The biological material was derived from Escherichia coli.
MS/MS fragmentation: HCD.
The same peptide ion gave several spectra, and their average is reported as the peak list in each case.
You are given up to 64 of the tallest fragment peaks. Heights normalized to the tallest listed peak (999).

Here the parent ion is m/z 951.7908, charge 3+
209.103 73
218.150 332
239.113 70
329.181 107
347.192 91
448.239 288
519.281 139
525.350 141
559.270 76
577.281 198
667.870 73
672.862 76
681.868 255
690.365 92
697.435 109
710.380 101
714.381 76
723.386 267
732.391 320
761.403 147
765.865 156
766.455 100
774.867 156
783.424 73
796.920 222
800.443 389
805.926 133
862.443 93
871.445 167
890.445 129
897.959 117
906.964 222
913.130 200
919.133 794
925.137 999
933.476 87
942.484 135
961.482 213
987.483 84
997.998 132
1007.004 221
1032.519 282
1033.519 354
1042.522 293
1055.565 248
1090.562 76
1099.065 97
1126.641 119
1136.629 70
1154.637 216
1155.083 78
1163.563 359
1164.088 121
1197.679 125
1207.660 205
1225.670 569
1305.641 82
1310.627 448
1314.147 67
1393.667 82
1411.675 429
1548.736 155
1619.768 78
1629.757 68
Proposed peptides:
1. RVVAVTAC(sulf)PTGVAHTFMAAEAIETEAK (near certain, 99%)
Modified residues: sulfation on C8
Molecular formula: C120H197N33O41S3
Calculated mass: 2852.3507 Da
Explained intensity: 36%
Bond coverage: 17 of 26
Species: Escherichia coli
Residues whose order the peaks leave open: R1-V5, T6-A7, P9-V12, A26-K27
Labelled peaks: {"218.15": "y2", "329.18": "y3-H2O", "347.19": "y3", "448.24": "y4", "525.35": "b5", "559.27": "y5-H2O", "577.28": "y5", "690.37": "y6", "697.44": "b7", "761.40": "y7", "765.87": "y14-H2O^2+", "774.87": "y14^2+", "890.45": "y8", "961.48": "y9", "987.48": "y19^2+", "1032.52": "y10", "1033.52": "y10 iso1", "1163.56": "y11", "1310.63": "y12", "1393.67": "y13-H2O", "1411.68": "y13", "1548.74": "y14", "1619.77": "y15"}